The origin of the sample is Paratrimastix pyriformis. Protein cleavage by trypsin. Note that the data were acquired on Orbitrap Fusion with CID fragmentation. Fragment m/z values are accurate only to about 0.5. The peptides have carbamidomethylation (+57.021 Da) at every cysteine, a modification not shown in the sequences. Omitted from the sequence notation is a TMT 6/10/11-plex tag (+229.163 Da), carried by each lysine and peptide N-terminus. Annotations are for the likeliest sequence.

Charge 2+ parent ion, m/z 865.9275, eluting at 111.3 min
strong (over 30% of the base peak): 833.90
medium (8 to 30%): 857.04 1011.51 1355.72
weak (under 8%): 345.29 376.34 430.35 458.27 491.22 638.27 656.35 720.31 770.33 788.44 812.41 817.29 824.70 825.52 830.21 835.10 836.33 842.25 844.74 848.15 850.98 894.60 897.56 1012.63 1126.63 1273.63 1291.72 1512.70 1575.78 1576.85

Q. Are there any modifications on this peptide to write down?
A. Yes, oxidation on M3.

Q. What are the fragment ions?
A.
- y1 +K, 376.34
- y6, 1011.51
- b1 +D, 345.29
- b9, 1355.72
- prec-H2O²⁺, 857.04
- y6 iso1, 1012.63

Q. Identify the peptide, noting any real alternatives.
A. {"DIM[Oxidation]DNCVFDK": "very high"}

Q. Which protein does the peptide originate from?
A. peptidylprolyl isomerase (PAPYR_3419, A0ABQ8UMI2), residues 802 to 811.